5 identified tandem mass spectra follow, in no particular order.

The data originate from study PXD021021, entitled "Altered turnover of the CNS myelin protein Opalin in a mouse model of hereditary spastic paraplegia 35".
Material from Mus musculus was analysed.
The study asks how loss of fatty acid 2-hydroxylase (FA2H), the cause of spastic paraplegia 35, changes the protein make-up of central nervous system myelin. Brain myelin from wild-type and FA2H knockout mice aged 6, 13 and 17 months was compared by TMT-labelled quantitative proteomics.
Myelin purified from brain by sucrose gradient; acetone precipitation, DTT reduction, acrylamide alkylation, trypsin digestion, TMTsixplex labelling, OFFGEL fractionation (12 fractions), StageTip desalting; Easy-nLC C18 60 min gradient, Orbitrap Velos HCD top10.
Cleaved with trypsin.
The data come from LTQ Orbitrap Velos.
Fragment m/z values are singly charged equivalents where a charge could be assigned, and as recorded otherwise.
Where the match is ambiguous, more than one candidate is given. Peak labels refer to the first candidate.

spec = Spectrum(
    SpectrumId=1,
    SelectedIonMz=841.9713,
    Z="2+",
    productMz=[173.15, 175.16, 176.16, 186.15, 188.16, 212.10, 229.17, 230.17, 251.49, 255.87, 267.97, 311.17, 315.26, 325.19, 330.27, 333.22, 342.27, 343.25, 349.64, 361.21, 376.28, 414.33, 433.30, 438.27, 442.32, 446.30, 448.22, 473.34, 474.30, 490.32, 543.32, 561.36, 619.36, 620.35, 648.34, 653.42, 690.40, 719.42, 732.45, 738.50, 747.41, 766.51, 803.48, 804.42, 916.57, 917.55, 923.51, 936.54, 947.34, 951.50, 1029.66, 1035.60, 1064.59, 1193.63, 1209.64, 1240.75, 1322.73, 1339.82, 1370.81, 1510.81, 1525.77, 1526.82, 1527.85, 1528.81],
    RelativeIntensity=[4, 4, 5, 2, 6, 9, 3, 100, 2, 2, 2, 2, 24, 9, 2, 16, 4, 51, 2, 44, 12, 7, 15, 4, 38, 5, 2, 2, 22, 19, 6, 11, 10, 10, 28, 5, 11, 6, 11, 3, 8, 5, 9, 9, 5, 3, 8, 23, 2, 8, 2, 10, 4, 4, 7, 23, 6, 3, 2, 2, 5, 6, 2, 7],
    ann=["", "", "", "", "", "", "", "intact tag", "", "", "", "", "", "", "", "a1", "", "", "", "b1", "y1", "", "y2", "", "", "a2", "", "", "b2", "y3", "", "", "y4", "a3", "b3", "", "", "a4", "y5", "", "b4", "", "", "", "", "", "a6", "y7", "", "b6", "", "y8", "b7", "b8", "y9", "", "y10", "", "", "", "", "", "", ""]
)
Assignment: [TMT6plex]-MIC[Propionamide]VGFLEGGK[TMT6plex]
Reliability: 0.99

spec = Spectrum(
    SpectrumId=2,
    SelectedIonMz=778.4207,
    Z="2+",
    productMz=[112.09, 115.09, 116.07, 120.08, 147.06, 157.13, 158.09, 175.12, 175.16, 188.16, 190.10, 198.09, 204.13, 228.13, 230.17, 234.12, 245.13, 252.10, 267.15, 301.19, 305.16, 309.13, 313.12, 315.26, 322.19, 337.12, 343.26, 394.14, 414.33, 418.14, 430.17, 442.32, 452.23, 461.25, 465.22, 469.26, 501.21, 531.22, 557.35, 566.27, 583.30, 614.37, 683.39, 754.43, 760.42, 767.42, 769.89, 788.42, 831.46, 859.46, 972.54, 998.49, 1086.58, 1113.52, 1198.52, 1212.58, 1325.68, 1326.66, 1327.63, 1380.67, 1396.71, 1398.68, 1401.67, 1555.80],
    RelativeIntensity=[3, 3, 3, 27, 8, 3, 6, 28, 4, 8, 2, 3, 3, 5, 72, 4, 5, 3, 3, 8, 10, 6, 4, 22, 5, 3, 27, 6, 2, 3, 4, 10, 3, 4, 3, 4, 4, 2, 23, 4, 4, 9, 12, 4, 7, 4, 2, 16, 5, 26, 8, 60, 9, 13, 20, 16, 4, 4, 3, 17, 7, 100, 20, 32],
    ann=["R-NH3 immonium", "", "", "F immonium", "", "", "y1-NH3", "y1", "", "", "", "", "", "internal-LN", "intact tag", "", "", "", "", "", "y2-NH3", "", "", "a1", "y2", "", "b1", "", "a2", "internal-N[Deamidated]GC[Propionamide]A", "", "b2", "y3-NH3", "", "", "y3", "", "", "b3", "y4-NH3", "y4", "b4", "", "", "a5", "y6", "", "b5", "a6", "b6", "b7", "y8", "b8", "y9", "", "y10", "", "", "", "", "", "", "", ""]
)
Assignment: [TMT6plex]-LVN[Deamidated]GC[Propionamide]ALNFFR with an M+1 precursor
Reliability: 0.90

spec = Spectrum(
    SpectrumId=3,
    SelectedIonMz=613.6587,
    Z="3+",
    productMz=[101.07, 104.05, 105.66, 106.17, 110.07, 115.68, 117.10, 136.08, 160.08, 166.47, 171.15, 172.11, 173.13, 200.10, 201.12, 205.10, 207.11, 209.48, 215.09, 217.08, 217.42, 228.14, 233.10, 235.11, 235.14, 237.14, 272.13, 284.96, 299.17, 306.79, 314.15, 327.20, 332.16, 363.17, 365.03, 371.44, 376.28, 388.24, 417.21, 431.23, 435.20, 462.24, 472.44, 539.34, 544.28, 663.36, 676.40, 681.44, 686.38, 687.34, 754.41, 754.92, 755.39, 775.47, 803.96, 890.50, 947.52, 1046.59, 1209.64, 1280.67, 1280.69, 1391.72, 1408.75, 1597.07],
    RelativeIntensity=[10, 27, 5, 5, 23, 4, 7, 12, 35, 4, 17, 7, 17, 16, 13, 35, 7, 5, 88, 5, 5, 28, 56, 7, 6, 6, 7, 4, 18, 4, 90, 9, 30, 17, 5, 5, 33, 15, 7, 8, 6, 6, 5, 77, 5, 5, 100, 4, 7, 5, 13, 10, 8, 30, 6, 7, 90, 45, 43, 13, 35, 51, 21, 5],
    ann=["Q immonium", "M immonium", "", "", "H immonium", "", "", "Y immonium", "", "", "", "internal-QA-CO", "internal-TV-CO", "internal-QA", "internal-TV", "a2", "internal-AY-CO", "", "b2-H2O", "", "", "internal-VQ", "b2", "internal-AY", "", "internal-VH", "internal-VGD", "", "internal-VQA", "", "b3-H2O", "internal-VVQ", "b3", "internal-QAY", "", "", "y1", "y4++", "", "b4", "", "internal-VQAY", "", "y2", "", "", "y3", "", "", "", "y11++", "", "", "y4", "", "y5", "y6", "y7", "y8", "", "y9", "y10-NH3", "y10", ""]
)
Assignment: MTVVQAYVGDVHYK[TMT6plex]
Reliability: 0.99

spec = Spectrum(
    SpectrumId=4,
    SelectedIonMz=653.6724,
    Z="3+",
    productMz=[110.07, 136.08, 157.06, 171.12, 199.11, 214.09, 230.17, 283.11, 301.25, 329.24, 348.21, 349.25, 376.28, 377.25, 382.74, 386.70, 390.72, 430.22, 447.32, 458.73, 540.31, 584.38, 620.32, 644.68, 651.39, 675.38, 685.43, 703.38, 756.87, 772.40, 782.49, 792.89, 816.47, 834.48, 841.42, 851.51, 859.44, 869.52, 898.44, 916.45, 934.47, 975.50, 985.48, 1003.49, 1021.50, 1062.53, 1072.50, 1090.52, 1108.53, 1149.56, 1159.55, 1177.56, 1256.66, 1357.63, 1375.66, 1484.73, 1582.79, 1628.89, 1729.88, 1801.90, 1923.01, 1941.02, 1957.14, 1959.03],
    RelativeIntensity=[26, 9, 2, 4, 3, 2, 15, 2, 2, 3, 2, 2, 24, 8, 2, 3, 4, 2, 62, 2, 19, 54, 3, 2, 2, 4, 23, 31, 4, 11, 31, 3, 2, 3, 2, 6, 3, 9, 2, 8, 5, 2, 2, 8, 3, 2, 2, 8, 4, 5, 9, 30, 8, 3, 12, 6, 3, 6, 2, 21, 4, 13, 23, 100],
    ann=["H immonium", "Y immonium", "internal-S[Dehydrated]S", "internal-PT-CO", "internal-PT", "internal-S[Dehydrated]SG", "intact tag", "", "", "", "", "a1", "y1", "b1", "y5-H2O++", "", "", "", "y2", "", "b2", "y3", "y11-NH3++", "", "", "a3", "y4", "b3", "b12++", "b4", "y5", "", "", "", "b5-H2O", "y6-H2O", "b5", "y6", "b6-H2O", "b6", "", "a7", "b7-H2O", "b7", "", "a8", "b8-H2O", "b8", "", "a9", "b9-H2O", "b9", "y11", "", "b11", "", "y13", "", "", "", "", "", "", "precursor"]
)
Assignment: [TMT6plex]-FYYS[Dehydrated]SGSSSPTHAK[TMT6plex]
Reliability: 0.85
Not ruled out: [TMT6plex]-FYYSS[Dehydrated]GSSSPTHAK[TMT6plex], probability 0.05
The doubt is over which residue is modified.

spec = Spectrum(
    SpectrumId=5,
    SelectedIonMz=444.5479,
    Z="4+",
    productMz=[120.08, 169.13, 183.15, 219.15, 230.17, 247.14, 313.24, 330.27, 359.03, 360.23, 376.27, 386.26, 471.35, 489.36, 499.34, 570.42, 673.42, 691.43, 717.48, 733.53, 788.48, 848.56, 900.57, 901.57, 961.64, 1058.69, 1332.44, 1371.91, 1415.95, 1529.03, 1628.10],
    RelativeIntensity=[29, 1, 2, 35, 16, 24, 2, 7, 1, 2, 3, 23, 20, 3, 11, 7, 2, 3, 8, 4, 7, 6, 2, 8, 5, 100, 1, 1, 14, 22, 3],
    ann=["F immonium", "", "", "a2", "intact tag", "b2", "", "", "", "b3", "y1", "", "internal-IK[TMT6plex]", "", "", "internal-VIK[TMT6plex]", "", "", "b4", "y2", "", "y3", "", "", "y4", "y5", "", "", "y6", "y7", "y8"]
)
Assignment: FVIK[TMT6plex]PIDK[TMT6plex]K[TMT6plex]
Reliability: 0.99